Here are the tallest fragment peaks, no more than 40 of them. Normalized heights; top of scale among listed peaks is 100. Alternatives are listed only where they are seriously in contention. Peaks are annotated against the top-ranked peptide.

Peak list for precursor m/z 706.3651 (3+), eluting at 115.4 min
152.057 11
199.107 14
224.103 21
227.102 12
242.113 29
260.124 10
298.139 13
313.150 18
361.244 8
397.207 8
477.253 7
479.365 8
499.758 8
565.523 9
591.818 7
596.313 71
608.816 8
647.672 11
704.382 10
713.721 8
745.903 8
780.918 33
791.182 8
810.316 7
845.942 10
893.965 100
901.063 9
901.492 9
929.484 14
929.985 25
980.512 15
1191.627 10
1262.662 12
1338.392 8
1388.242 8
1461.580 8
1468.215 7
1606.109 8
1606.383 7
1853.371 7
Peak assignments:
- 361.244: y3 +LTK
- 704.382: y6 +VDE
- 1191.627: y10
- 596.313: y10^2
- 1262.662: y11 +A
- 780.918: y14^2 +AVQ
- 893.965: y16^2 +PE
- 929.484: y17^2 +A
- 260.124: b3 +AST
- 242.113: b3-H2O
- 313.150: b4-H2O
- 199.107: int(PE-CO)
- 227.102: int(PE)
- 298.139: int(APE)
- 397.207: int(PEAV)
- 929.985: y17^2 iso1
Leading candidate: ASTAPEAVQAMLDKVDELTK - probable, 90%
PTMs: none; Molecular formula: C90H153N23O33S; Calculated monoisotopic mass: 2116.0722 Da; Precursor mass error: +0.6 ppm; Bonds covered: 7 of 19; Organism: Chlamydomonas reinhardtii; Precursor neutral mass: 2116.073 Da

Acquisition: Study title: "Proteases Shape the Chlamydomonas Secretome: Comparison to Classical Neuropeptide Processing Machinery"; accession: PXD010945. This sample is of Chlamydomonas reinhardtii origin. Sample conditions: material: soluble secretome of mating gametes; extract: SDS-PAGE gel slice, tryptic digest. The enzyme used for digestion was trypsin. Acquisition was done on Orbitrap Fusion.